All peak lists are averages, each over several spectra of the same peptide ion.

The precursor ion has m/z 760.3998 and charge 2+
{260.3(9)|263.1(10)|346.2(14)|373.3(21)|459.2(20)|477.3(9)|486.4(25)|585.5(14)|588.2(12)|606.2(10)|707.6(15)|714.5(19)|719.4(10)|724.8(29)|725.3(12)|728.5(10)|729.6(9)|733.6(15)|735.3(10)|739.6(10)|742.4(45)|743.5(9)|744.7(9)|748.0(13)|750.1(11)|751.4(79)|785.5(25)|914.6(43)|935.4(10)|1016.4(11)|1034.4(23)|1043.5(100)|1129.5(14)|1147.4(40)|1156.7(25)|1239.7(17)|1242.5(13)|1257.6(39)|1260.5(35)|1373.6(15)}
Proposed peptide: DM(+15.99)TLEEAEVLILK
Posterior probability: 99%
Formula: C66H114N14O24S | Calculated mass: 1518.7851 Da | Organism: Schizosaccharomyces pombe | Order taken from the database: D1-M2
Annotated peaks:
260.3 y2
263.1 b2
346.2 b3-H2O
373.3 y3
459.2 b4-H2O
477.3 b4
486.4 y4
585.5 y5
588.2 b5-H2O
606.2 b5
714.5 y6
735.3 b6
751.4 parent-H2O++
785.5 y7
914.6 y8
935.4 b8
1016.4 b9-H2O
1034.4 b9
1043.5 y9
1129.5 b10-H2O
1147.4 b10
1156.7 y10
1239.7 y11-H2O
1242.5 b11-H2O
1257.6 y11
1260.5 b11
1373.6 b12

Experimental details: The sample comes from Schizosaccharomyces pombe. Fragmentation type: CID. Expect fragment mass errors of up to 0.5 m/z.